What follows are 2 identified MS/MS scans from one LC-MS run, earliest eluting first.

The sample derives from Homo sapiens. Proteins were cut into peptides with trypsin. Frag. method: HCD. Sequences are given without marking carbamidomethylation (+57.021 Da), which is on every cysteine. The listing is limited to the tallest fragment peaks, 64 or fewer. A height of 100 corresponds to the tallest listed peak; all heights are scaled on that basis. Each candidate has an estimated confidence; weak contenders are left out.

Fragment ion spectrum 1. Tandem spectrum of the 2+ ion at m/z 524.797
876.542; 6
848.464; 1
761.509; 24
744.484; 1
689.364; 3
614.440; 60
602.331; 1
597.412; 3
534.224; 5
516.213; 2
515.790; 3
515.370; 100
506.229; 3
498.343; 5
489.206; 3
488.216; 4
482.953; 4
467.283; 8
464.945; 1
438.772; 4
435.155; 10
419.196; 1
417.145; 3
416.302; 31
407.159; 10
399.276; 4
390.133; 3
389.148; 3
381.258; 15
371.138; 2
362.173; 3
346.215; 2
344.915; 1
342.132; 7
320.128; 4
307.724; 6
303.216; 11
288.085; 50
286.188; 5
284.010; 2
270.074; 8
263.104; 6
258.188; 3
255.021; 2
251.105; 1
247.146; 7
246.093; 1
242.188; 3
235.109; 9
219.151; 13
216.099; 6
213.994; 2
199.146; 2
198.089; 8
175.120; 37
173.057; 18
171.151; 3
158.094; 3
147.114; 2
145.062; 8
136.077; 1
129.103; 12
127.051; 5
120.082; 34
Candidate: DGDFVVLKR [confident, 99%]
Protein's organism: Homo sapiens
Fragment matches: 515.370 y4, 614.440 y5, 288.085 b3, 175.120 y1, 120.082 immonium F, 416.302 y3, 761.509 y6, 173.057 b2, 381.258 y6++, 219.151 int. FV-CO, 303.216 y2, 407.159 a4, 435.155 b4, 235.109 int. DF-CO, 145.062 a2, 270.074 b3-H2O, 467.283 y8++, 247.146 int. FV, 876.542 y7, 263.104 int. DF, 307.724 y5++, 534.224 b5, 498.343 y4-NH3, 286.188 y2-NH3, 320.128 int. GDF, 438.772 y7++, 399.276 y3-NH3, 171.151 int. VV-CO, 242.188 int. LK, 258.188 y4++, 515.790 prec-H2O++, 362.173 int. DFV, 597.412 y5-NH3, 158.094 y1-NH3, 417.145 b4-H2O, 506.229 a5, 199.146 int. VV, 346.215 int. FVV, 516.213 b5-H2O, 744.484 y6-NH3, 419.196 int. GDFV

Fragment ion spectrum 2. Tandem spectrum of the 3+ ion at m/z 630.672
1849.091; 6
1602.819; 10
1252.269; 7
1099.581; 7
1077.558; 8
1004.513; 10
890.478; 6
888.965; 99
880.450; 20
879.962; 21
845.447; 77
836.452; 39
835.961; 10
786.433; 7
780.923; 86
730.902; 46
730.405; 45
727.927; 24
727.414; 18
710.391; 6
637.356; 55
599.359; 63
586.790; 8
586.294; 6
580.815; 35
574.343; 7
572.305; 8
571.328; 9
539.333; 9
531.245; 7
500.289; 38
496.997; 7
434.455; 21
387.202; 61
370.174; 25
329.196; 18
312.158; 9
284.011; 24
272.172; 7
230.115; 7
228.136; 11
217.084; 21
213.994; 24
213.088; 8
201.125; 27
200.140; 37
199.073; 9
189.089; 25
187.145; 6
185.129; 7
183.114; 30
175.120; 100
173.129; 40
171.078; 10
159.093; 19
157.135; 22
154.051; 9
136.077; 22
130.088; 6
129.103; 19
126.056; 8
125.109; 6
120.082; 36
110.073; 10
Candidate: LSETWLRNYQVLPDR [confident, 99%]
Protein's organism: Homo sapiens
Fragment matches: 175.120 y1, 888.965 y14++, 780.923 y12++, 845.447 y13++, 599.359 y5, 387.202 y3, 637.356 y10++, 730.902 y11++ iso1, 730.405 y11++, 173.129 a2, 836.452 y13-H2O++, 500.289 y4, 200.140 int. QV-CO, 580.815 y9++, 183.114 b2-H2O, 201.125 b2, 370.174 y3-NH3, 189.089 int. SE-CO, 136.077 immonium Y, 217.084 int. SE, 879.962 y14-H2O++, 880.450 y14-NH3++, 159.093 immonium W, 727.414 y6, 228.136 int. QV, 1004.513 y8, 199.073 int. SE-H2O, 312.158 b3-H2O, 213.088 int. PD, 572.305 y9-NH3++, 890.478 y7, 710.391 y6-NH3